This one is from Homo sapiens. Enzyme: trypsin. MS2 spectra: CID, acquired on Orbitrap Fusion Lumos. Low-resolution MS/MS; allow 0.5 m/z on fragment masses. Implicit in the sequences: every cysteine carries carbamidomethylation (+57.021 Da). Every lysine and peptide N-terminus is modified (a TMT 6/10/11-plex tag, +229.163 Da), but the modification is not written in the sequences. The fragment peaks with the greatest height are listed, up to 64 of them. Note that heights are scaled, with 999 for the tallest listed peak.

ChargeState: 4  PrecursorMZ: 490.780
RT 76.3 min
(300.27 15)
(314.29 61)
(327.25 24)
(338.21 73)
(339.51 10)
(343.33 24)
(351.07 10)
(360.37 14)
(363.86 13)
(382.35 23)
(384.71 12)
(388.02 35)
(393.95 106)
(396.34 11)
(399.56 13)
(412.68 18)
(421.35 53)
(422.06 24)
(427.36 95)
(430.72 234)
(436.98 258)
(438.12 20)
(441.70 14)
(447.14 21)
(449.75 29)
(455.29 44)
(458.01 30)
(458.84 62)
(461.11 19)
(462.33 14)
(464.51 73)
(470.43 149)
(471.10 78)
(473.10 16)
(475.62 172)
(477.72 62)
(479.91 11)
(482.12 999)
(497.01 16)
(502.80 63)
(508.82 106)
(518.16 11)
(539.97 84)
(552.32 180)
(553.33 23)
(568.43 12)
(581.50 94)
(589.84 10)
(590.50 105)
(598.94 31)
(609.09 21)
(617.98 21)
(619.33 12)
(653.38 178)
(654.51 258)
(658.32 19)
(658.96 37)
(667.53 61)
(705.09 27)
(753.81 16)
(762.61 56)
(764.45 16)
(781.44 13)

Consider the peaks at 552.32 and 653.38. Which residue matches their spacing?
For a gap of 101.06, the match is threonine (T), with residue mass 101.05.

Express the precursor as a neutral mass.
The m/z less the proton mass (1.00728), all multiplied by 4, is 1959.091 Da.

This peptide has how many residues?
The peptide has 14 residues.

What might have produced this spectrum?
LFHVRPVTQTDVYR (0.99)

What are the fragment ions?
  338.21 y2
  343.33 b1
  393.95 b8(3+)
  436.98 b9(3+) or y3
  470.43 b10(3+)
  508.82 b11(3+)
  539.97 y9(2+) or b7(2+)
  552.32 y4
  553.33 y4 iso1
  581.50 b8-18(2+)
  590.50 b8(2+)
  617.98 y10(2+)
  653.38 y5
  654.51 b9(2+)
  667.53 y11(2+)
  705.09 b10(2+)
  762.61 b11(2+)